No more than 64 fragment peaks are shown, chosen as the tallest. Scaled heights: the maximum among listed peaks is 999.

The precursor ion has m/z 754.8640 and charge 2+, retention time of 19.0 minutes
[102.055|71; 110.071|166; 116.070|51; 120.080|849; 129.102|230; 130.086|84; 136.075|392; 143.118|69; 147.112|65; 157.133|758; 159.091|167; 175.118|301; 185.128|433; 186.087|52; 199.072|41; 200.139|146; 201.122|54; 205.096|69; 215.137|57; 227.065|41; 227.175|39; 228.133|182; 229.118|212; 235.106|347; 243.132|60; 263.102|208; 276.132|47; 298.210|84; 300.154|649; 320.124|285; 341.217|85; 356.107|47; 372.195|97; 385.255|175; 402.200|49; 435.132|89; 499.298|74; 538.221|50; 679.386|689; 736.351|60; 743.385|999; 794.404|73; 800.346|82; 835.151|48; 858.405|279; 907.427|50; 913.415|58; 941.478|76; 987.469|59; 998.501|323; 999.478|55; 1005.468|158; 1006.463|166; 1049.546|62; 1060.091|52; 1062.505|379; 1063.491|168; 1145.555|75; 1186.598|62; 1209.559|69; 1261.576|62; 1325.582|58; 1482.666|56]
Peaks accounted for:
m/z 175.118: y1 +R
m/z 385.255: y3 +PL
m/z 499.298: y4 +N
m/z 743.385: y6 +PM(ox)
m/z 372.195: y6^2
m/z 858.405: y7 +D
m/z 1062.505: y9 +GF
m/z 1209.559: y10 +F
m/z 185.128: b2 +AL
m/z 300.154: b3 +D
m/z 679.386: y6-CH4SO
m/z 941.478: y8-CH4SO
m/z 987.469: y8-H2O
m/z 998.501: y9-CH4SO
m/z 157.133: a2
m/z 201.122: LD-CO internal
m/z 205.096: FG internal
m/z 229.118: LD internal
m/z 235.106: DF-CO internal
m/z 263.102: DF internal
m/z 320.124: DFG internal
m/z 120.080: imm F
Leading candidate: ALDFGFDPM(ox)NPLR (99%)
Error: +0.3 ppm | Protein: Protein dcd1A (dcd1A, Q55BZ5) | Precursor neutral mass: 1507.713 Da | Residues whose order the peaks leave open: A1-L2, G5-F6, P8-M9, P11-L12

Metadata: The study covers Dictyostelium discoideum and Salmonella enterica subsp. enterica serovar Typhimurium str. 14028S. The sample: fraction: gel slice 7. The digestion used trypsin. Instrument: Q Exactive, HCD.